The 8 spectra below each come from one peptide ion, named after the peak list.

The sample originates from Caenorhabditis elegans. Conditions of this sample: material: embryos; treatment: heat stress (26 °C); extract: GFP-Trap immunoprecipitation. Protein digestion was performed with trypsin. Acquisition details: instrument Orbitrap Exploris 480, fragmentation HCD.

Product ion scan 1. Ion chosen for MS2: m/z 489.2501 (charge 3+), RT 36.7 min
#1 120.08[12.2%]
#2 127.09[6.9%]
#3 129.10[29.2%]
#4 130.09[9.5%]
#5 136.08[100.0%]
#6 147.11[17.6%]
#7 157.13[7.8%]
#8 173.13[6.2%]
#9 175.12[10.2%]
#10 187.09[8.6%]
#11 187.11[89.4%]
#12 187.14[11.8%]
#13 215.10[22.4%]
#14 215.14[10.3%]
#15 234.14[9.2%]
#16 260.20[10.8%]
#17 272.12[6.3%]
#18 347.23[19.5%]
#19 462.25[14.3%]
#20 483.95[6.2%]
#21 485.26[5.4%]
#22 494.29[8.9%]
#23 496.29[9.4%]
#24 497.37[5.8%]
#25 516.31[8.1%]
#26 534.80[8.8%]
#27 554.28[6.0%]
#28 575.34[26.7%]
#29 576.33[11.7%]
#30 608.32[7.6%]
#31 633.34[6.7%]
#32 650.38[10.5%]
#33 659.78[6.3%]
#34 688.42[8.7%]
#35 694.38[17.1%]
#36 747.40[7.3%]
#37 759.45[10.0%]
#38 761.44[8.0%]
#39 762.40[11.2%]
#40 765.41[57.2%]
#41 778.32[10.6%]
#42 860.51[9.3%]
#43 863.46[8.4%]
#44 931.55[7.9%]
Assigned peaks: 147.11 -> y1 +K | 260.20 -> y2 +L | 347.23 -> y3 +S | 462.25 -> y4 +D | 575.34 -> y5 +L | 688.42 -> y6 +L | 759.45 -> y7 +A | 860.51 -> y8 +T | 931.55 -> y9 +A | 534.80 -> y10++ +H | 608.32 -> y11++ +M(+15.99) | 778.32 -> b7 | 129.10 -> y1-H2O | 130.09 -> y1-NH3 | 136.08 -> immonium Y
Ranking:
1. YSM(+15.99)HATALLDSLK, 99%
Intensity explained: 42% | Bond coverage: 11 of 12 | Organism: Caenorhabditis elegans

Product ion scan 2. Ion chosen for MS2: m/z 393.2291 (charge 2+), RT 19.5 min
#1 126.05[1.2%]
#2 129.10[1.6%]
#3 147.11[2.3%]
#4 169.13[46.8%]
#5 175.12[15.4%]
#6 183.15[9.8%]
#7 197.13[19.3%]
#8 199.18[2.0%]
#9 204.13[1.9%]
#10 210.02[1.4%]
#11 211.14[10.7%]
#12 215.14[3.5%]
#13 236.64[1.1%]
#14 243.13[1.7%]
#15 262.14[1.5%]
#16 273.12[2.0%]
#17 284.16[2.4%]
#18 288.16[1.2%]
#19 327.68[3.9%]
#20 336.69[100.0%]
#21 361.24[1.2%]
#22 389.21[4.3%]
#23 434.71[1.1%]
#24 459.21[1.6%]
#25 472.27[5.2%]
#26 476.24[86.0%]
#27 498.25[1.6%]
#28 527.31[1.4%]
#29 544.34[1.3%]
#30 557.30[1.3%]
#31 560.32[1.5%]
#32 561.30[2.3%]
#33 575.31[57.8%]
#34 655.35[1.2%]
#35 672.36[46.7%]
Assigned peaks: 175.12 -> y1 +R | 389.21 -> y3 +VD | 476.24 -> y4 +S | 575.31 -> y5 +V | 288.16 -> y5++ | 672.36 -> y6 +P | 336.69 -> y6++ | 211.14 -> b2 +IP | 273.12 -> y2-NH3 | 557.30 -> y5-H2O | 327.68 -> y6-H2O++ | 183.15 -> a2 | 169.13 -> PV-CO internal | 197.13 -> PV internal | 284.16 -> PVS internal | 498.25 -> PVSVD internal
Ranking:
1. IPVSVDR, 95%
Intensity explained: 92% | Bond coverage: 5 of 6 | Organism: Caenorhabditis elegans

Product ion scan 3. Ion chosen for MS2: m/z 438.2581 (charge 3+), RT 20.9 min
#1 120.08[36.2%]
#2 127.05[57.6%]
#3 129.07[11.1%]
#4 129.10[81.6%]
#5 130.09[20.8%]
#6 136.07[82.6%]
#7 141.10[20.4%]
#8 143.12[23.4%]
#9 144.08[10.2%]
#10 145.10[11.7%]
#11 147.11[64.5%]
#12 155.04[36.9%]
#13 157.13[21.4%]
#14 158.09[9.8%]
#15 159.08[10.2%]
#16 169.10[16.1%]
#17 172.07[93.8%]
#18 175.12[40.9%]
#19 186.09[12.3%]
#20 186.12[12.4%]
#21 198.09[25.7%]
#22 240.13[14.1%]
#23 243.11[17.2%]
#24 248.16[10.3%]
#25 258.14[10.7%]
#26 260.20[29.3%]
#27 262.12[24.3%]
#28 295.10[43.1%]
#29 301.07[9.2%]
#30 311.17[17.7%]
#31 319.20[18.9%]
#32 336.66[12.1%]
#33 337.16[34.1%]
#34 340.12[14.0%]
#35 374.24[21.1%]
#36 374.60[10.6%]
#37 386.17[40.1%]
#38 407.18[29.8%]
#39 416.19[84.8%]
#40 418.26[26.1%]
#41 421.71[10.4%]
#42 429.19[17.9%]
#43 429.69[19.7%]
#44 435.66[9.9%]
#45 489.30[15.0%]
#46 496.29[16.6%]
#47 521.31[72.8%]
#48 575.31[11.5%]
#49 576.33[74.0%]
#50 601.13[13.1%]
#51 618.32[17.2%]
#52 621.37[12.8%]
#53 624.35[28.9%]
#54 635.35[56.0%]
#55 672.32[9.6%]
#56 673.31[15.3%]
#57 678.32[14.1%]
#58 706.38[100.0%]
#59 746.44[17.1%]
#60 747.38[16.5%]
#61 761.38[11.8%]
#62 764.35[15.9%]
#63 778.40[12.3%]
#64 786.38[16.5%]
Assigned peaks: 147.11 -> y1 +K | 248.16 -> y2 +T | 319.20 -> y3 +A | 418.26 -> y4 +V | 489.30 -> y5 +A | 576.33 -> y6 +S | 746.44 -> y8 +GL | 186.12 -> b2 +GK | 496.29 -> b6 | 624.35 -> b8 +AG | 129.10 -> y1-H2O | 130.09 -> y1-NH3 | 169.10 -> b2-NH3 | 240.13 -> b6-NH3++
Ranking:
1. GKPAAAAGLSAVATK, 99%
Intensity explained: 23% | Bond coverage: 10 of 14 | Organism: Caenorhabditis elegans

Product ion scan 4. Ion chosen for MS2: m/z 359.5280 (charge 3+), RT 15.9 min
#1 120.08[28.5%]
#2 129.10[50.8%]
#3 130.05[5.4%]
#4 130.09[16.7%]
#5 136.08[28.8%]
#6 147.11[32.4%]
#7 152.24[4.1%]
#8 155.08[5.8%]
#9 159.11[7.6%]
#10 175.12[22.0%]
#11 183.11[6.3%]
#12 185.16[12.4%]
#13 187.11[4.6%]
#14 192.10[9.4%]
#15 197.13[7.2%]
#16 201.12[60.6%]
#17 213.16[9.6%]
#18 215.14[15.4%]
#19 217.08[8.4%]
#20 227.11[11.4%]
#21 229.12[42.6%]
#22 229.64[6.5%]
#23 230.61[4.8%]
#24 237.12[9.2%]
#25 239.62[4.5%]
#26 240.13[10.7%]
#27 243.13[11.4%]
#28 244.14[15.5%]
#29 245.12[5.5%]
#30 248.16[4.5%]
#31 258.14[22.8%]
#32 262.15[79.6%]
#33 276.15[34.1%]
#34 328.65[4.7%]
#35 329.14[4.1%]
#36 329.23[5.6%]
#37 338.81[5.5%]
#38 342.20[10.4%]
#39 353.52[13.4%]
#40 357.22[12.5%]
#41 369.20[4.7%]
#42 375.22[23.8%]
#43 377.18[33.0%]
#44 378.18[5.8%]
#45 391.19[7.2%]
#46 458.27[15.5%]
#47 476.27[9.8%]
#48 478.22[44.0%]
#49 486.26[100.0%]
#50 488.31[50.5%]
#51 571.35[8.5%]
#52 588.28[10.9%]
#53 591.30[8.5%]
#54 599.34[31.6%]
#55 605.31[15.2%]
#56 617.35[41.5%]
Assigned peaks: 175.12 -> y1 +R | 262.15 -> y2 +S | 377.18 -> y3 +D | 478.22 -> y4 +T | 239.62 -> y4++ | 591.30 -> y5 +I | 244.14 -> b2 +SR | 357.22 -> b3 +I | 486.26 -> b4 +E | 599.34 -> b5 +I | 245.12 -> y2-NH3 | 230.61 -> y4-H2O++ | 227.11 -> b2-NH3 | 329.23 -> a3 | 458.27 -> a4 | 571.35 -> a5 | 353.52 -> prec-H2O+++
Ranking:
1. SRIEITDSR, 99%
Intensity explained: 39% | Bond coverage: 7 of 8 | Organism: Caenorhabditis elegans

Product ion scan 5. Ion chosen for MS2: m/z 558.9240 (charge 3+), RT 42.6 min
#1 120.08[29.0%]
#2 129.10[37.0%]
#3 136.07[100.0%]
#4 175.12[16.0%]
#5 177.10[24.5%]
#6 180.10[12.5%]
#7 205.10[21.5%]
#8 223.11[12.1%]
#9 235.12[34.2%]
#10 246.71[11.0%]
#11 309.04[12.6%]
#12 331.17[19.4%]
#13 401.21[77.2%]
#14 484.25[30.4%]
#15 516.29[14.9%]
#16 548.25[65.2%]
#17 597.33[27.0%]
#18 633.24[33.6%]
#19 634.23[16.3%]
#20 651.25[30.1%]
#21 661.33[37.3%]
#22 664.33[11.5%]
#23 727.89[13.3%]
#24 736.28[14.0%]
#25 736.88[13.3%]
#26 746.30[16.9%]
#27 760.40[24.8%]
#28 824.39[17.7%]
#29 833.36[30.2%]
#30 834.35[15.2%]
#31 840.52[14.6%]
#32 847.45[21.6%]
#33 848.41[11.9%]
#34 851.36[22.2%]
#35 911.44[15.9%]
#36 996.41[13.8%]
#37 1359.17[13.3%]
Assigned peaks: 175.12 -> y1 +R | 401.21 -> y3 +PE | 548.25 -> y4 +M(+15.99) | 661.33 -> y5 +I | 331.17 -> y5++ | 824.39 -> y6 +Y | 911.44 -> y7 +S | 235.12 -> b2 +HP | 651.25 -> b5 +WDD | 851.36 -> b7 +IS | 484.25 -> y4-CH4SO | 597.33 -> y5-CH4SO | 633.24 -> b5-H2O | 833.36 -> b7-H2O | 996.41 -> b8-H2O | 136.07 -> immonium Y
Ranking:
1. HPWDDISYIM(+15.99)PER, 99%
Intensity explained: 61% | Bond coverage: 8 of 12 | Organism: Caenorhabditis elegans

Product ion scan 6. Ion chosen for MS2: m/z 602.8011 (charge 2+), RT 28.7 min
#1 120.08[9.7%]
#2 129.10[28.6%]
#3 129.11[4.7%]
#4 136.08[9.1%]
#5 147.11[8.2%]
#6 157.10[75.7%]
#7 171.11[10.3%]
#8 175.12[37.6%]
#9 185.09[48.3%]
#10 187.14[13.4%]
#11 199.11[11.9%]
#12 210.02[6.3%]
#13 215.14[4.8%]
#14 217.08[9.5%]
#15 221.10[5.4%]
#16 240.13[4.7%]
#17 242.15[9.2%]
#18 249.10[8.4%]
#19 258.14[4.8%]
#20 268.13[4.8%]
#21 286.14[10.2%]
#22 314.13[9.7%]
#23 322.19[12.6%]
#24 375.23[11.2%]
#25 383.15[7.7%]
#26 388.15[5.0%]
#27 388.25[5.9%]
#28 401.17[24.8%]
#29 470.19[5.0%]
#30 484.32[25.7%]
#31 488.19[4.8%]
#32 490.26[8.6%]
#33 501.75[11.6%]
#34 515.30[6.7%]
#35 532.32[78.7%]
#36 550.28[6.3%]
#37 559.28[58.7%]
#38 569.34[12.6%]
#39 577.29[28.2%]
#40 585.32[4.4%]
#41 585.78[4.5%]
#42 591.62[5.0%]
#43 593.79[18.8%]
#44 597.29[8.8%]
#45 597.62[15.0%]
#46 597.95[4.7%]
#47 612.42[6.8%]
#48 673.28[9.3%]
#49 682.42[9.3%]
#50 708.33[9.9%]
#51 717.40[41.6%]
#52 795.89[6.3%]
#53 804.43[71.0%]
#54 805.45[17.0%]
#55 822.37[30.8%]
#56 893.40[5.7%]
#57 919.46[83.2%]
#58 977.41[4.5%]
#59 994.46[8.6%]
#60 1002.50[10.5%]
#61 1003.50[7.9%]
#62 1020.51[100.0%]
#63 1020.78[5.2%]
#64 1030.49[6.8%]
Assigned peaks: 175.12 -> y1 +R | 322.19 -> y2 +F | 532.32 -> y4 +PI | 717.40 -> y6 +NA | 804.43 -> y7 +S | 919.46 -> y8 +D | 1020.51 -> y9 +T | 559.28 -> y10++ +P | 185.09 -> b2 +SP | 286.14 -> b3 +T | 401.17 -> b4 +D | 488.19 -> b5 +S | 673.28 -> b7 +NA | 1030.49 -> b10 +PIF | 515.30 -> y4-NH3 | 1002.50 -> y9-H2O | 501.75 -> y9-H2O++ | 550.28 -> y10-H2O++ | 268.13 -> b3-H2O | 383.15 -> b4-H2O | 470.19 -> b5-H2O | 157.10 -> a2 | 258.14 -> a3 | 593.79 -> prec-H2O++ | 171.11 -> PT-CO internal | 199.11 -> PT internal | 217.08 -> TD internal | 314.13 -> PTD internal | 388.15 -> DSNA internal | 120.08 -> immonium F | 129.11 -> immonium R
Ranking:
1. SPTDSNAPIFR, 99%
Intensity explained: 70% | Bond coverage: 8 of 10 | Organism: Caenorhabditis elegans

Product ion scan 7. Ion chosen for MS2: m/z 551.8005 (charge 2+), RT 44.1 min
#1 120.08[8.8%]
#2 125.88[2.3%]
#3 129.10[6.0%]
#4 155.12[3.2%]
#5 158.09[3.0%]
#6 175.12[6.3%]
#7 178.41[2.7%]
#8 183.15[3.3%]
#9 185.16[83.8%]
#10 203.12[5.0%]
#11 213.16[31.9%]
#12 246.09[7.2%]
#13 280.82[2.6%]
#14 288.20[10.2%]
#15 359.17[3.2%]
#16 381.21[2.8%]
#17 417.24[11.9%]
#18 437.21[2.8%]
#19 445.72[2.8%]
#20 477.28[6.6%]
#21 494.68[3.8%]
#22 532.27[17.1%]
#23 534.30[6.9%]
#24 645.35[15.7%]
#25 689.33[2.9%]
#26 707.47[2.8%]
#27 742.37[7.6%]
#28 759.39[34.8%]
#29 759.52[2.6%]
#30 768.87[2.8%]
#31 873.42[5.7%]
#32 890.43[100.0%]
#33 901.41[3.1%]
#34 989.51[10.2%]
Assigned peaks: 175.12 -> y1 +R | 288.20 -> y2 +I | 417.24 -> y3 +E | 532.27 -> y4 +D | 645.35 -> y5 +L | 759.39 -> y6 +N | 890.43 -> y7 +M | 445.72 -> y7++ | 989.51 -> y8 +V | 213.16 -> b2 +LV | 158.09 -> y1-NH3 | 742.37 -> y6-NH3 | 437.21 -> y7-NH3++ | 185.16 -> a2 | 246.09 -> MN internal | 359.17 -> MNL internal
Ranking:
1. LVMNLDEIR, 99%
Intensity explained: 83% | Bond coverage: 8 of 8 | Organism: Caenorhabditis elegans

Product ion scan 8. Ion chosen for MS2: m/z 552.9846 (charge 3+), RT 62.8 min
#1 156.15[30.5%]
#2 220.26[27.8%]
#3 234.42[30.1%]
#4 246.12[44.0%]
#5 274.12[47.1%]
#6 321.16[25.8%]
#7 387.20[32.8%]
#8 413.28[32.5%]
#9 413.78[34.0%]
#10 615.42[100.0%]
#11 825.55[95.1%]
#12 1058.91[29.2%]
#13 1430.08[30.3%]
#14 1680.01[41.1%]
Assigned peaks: 615.42 -> y5 | 825.55 -> y7 +PL | 413.28 -> y7++ | 274.12 -> b2 +C(+57.02)L | 387.20 -> b3 +L | 246.12 -> a2 | 413.78 -> y7++ isotope
Ranking:
1. C(+57.02)LLSTQEPLTLLLR, 90%
Intensity explained: 64% | Bond coverage: 4 of 13 | Organism: Caenorhabditis elegans